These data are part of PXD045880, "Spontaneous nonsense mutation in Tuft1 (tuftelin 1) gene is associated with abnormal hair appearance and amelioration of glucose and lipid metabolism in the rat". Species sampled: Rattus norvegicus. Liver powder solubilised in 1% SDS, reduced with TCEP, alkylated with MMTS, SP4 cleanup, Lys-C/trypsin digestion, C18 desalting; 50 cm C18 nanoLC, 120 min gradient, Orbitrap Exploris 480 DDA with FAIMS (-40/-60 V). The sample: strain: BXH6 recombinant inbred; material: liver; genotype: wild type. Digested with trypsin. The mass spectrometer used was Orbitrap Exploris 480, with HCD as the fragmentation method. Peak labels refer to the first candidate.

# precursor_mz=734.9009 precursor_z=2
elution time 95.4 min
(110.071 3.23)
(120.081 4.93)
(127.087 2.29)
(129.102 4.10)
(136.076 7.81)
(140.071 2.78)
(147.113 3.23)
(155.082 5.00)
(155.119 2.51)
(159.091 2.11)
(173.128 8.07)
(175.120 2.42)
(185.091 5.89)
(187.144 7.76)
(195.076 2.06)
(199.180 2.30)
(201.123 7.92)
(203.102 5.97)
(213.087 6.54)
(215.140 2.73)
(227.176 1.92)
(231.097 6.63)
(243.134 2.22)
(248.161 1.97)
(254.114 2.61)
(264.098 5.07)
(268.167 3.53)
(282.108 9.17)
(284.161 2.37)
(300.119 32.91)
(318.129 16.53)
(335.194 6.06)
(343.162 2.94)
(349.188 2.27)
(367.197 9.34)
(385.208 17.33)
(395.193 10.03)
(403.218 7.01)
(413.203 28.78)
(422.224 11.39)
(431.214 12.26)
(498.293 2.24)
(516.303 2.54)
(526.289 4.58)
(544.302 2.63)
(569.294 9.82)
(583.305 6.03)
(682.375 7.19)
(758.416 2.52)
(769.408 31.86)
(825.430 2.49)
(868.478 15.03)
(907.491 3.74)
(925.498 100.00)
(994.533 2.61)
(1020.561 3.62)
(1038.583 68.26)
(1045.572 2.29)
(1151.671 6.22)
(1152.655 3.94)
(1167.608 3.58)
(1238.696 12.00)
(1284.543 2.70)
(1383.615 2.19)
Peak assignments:
y1 +K 147.113
y2 +T 248.161
y3 +S 335.194
y4 +S 422.224
y5 +F 569.294
y6 +L 682.375
y7 +S 769.408
y7(2+) 385.208
y8 +V 868.478
y9 +G 925.498
y10 +I 1038.583
y11 +I 1151.671
y12 +S 1238.696
b2 +ET 231.097
b3 +S 318.129
b4 +I 431.214
b5 +I 544.302
y1-H2O 129.102
y9-H2O 907.491
y10-H2O 1020.561
b2-H2O 213.087
b3-H2O 300.119
b4-H2O 413.203
b5-H2O 526.289
b6-H2O 583.305
a2 203.102
a4 403.218
a5 516.303
int SI-CO 173.128
int II-CO 199.180
int SI 201.123
int II 227.176
immonium F 120.081
Match: ETSIIGVSLFSSTK - 0.99
Modifications: none | Formula: C65H109N15O23 | Precursor mass error: +3.5 ppm | Matched intensity: 79% | Bond coverage: 12 of 13 | From protein: Quinone oxidoreductase (Cryz, Q6AYT0) | Residues: 263-276 | Taxon: Rattus norvegicus | Observed mass: 1467.787 Da | Residues the ladder does not order: E1-T2